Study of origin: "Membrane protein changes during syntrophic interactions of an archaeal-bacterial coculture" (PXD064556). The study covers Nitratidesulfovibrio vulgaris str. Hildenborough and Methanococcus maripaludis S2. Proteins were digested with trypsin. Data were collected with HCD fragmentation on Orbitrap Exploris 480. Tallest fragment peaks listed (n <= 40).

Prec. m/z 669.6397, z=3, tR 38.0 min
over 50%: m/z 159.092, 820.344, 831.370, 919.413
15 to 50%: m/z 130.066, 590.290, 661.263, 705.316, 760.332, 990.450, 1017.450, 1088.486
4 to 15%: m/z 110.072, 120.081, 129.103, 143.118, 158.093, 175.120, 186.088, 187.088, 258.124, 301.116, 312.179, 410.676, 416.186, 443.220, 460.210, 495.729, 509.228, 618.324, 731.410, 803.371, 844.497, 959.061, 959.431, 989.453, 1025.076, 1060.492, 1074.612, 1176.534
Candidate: DREMEVAWAVDDFMHR
Estimated confidence: confident, 99%
Could also be: none
Modified residues: none | Formula: C86H127N25O27S2 | Monoisotopic mass: 2005.8775 Da | Precursor error: +9.9 ppm | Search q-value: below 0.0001 | From protein: Glycoside hydrolase family 57 N-terminal domain-containing protein (DVU_2472, Q728Y0) | Position in protein: 126-141 | Organism: Nitratidesulfovibrio vulgaris | Observed mass: 2005.897 Da
Peak identities: imm(H) 110.072, imm(F) 120.081, y1-NH3 158.093, imm(W) 159.092, y1 175.120, int AW 258.124, y2 312.179, y6^2 410.676, b7^2 416.186, y3 443.220, y7^2 460.210, y8^2 495.729, b8^2 509.228, y4 590.290, b5 661.263, y5 705.316, b6 760.332, a7 803.371, y6 820.344, b7 831.370, y7 919.413, a8 989.453, y8 990.450, b8 1017.450, a9 1060.492, b9 1088.486, y9 1176.534
Apparently also in the isolation window: NADLIVMGTTGKTGLDKLLLGSVAER/4 at m/z 668.88, with b2 186.088, b3 301.116, y6 618.324, y7 731.410, y8 844.497